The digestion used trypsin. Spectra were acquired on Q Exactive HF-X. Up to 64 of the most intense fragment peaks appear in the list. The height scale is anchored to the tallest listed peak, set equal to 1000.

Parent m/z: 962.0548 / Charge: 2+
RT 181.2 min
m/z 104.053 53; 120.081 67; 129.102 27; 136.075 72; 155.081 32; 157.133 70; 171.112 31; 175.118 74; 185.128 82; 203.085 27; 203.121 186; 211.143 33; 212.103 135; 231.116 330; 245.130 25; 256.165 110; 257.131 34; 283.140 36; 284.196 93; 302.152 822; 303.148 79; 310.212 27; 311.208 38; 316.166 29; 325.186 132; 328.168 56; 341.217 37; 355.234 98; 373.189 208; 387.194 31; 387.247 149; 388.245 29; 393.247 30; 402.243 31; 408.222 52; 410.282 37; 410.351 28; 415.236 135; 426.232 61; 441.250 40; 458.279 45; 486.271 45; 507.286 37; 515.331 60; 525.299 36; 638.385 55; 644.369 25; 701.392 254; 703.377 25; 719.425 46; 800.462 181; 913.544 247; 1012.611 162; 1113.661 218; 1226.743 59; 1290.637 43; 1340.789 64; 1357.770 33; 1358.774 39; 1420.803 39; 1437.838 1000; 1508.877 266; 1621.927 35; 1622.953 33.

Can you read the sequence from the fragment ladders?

Taking the precursor at m/z 962.0548 with its charge of 2+, we get a neutral mass of 1922.095 Da.

The y series is read from the C-terminus and starts from water plus a proton (19.018):
y1 175.118: +156.100 = R
y? 402.243: +227.125 = perhaps A + R, or L/I + N, or Q + V (order unknown)
y? 515.331: +113.088 = L/I
y? 644.369: +129.038 = E
y? 701.392: +57.023 = G
y? 800.462: +99.070 = V
y? 913.544: +113.082 = L/I
y? 1012.611: +99.067 = V
y? 1113.661: +101.050 = T
y? 1226.743: +113.082 = L/I
y? 1340.789: +114.046 = N
y? 1437.838: +97.049 = P
y? 1508.877: +71.039 = A
What is left from the last y ion to MH+: 414.23 = an unread stretch

Start at 1.007 (a proton) and follow the b series from the N-terminus:
b2 231.116: +230.109 = perhaps E + T, or M + V (order unknown)
b3 302.152: +71.036 = A
b4 415.236: +113.084 = L/I
b5 486.271: +71.035 = A

Result: [gap 230.109]ALAPNLTVLVGEL[gap 227.125]R, incomplete where a mass is shown. Each L may be isoleucine.

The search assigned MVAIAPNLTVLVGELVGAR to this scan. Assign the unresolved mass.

The gap of 230.109 is MV, calculated 230.109.
The gap of 227.125 is VGA, calculated 227.127.
Calculated mass 1922.102 Da; observed 1922.095 Da.

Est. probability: 0.99
What each peak is: [(104.05, "immonium M"), (157.13, "int(AI-CO)"), (171.11, "int(VA)"), (175.12, "y1"), (185.13, "int(AI)"), (203.12, "a2"), (212.10, "int(PN)"), (231.12, "b2"), (256.17, "int(AIA)"), (283.14, "int(APN)"), (284.20, "int(VAI)"), (302.15, "b3"), (325.19, "int(PNL)"), (341.22, "int(LVGA)"), (355.23, "int(VAIA)"), (402.24, "y4"), (415.24, "b4"), (426.23, "int(PNLT)"), (458.28, "a5"), (486.27, "b5"), (515.33, "y5"), (525.30, "int(PNLTV)"), (638.39, "int(PNLTVL)"), (644.37, "y6"), (701.39, "y7"), (719.43, "y14 2+"), (800.46, "y8"), (913.54, "y9"), (1012.61, "y10"), (1113.66, "y11"), (1226.74, "y12"), (1340.79, "y13"), (1420.80, "y14-NH3"), (1437.84, "y14"), (1508.88, "y15")]